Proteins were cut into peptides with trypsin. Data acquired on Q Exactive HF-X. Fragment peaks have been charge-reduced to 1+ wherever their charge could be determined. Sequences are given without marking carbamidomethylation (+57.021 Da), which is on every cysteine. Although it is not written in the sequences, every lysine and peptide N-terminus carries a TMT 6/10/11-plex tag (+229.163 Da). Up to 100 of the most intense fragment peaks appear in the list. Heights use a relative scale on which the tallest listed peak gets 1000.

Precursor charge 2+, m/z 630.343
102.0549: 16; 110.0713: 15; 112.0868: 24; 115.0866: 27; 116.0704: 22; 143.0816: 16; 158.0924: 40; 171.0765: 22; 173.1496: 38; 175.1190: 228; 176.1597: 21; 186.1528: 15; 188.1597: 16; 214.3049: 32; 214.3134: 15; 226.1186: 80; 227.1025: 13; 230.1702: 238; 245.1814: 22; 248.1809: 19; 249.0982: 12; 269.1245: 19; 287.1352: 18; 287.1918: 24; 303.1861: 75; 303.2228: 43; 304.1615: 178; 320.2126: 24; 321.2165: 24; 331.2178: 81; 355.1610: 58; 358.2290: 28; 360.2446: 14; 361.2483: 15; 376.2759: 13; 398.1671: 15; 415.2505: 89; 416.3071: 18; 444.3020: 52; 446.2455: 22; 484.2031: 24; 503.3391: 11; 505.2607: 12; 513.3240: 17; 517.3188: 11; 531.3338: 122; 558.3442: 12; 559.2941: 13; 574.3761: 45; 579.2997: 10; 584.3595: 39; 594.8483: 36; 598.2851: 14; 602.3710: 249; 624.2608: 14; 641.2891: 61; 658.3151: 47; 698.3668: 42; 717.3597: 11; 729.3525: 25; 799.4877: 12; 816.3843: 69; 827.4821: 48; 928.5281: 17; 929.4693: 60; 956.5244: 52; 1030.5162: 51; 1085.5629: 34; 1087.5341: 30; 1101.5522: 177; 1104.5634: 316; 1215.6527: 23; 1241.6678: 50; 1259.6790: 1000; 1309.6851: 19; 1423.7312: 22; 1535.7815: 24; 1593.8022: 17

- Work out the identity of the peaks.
  y1+ +R	175.12
y2+ +E	304.16
y5+ +PQE	658.32
y6+ +A	729.35
y7+ +S	816.38
y8+ +L	929.47
b1+ +T	331.22
b2+ +L	444.30
b3+ +S	531.33
b4+ +A	602.37
b6+ +PQ	827.48
b7+ +E	956.52
b8+ +E	1085.56
y1-NH3+	158.09
y2-NH3+	287.14
y5-NH3+	641.29
b3-H2O+	513.32
b4-H2O+	584.36
a1+	303.22
a2+	416.31
a3+	503.34
a4+	574.38
a6+	799.49
a7+	928.53
precursor+	1259.68
int. PQE	355.16
int. PQEE	484.20
Imm-E	102.05
Imm-R-NH3	112.09
tag ion	230.17

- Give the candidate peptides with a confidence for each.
  1. TLSAPQEER, very high, 99%